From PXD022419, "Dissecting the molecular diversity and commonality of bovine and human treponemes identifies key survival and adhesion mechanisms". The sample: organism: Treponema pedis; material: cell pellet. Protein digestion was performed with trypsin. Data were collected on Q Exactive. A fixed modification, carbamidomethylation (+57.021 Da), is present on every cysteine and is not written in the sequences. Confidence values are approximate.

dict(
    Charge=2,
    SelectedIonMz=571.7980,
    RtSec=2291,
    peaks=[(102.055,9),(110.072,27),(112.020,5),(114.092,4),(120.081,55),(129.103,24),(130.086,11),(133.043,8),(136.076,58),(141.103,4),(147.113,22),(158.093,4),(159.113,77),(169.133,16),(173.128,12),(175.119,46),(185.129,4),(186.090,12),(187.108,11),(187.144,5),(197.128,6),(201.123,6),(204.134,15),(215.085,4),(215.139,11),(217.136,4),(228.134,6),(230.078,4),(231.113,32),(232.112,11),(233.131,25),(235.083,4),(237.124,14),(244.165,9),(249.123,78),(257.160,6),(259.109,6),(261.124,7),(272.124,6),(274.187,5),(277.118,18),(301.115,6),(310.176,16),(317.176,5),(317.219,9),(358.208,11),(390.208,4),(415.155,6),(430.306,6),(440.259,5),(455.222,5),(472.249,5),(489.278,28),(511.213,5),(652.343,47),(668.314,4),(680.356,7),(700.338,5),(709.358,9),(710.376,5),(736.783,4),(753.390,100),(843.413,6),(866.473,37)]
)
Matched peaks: 175.12 y1; 274.19 y2; 489.28 y4; 652.34 y5; 753.39 y6; 866.47 y7; 277.12 b2; 158.09 y1-NH3; 257.16 y2-NH3; 358.21 y3-NH3; 472.25 y4-NH3; 259.11 b2-H2O; 102.06 a1; 249.12 a2; 173.13 internal-TV-CO; 187.14 internal-IT-CO; 197.13 internal-IT-H2O; 201.12 internal-TV; 215.14 internal-IT; 120.08 F immonium; 136.08 Y immonium
Candidates: {"EFITYNTVR": "99%"}
Mods: none
Calculated monoisotopic mass: 1141.5768 Da
Precursor error: +4.1 ppm
Share of listed intensity explained: 54%
Cleavages seen: 6 of 8
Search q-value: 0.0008
Protein match: Phosphoribosyl transferase (TPE_1940, S6A8U0)
Protein positions: 3-11
Order taken from the database: E1-F2, N6-T7